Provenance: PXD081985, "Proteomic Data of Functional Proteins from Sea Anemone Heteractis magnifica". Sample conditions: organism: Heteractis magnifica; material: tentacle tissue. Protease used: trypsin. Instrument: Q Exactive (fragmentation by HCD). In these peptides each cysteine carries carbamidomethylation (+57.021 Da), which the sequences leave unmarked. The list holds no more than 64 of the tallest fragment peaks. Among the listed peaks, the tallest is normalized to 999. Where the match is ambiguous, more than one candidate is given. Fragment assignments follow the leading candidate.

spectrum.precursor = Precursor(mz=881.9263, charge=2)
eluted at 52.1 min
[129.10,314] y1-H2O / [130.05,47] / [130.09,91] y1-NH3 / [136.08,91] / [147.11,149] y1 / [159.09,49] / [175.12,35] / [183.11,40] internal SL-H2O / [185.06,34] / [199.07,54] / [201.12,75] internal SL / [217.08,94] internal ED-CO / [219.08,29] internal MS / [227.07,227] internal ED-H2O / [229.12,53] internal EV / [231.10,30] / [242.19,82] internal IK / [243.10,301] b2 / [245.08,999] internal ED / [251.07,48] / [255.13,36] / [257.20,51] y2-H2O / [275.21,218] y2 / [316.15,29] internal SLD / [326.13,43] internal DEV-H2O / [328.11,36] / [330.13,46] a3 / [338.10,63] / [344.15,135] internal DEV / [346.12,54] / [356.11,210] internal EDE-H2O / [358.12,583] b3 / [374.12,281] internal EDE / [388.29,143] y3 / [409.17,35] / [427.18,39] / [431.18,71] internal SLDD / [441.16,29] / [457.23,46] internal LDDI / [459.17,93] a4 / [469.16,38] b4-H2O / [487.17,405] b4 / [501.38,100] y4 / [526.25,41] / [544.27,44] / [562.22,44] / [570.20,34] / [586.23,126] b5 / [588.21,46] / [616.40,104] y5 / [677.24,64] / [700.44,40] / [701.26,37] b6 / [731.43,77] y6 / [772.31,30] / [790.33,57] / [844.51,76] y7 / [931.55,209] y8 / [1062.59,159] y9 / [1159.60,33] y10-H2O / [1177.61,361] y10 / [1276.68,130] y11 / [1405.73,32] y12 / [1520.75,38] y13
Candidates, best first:
1) (+42.01)-AEDEVDMSLDDIIKK [99%]
Modified residues: acetylation on the N-terminus; Chemical formula: C74H123N17O30S; Mass error: +2.2 ppm; Intensity explained: 85%; Order not fixed by the main ion series: A1-E2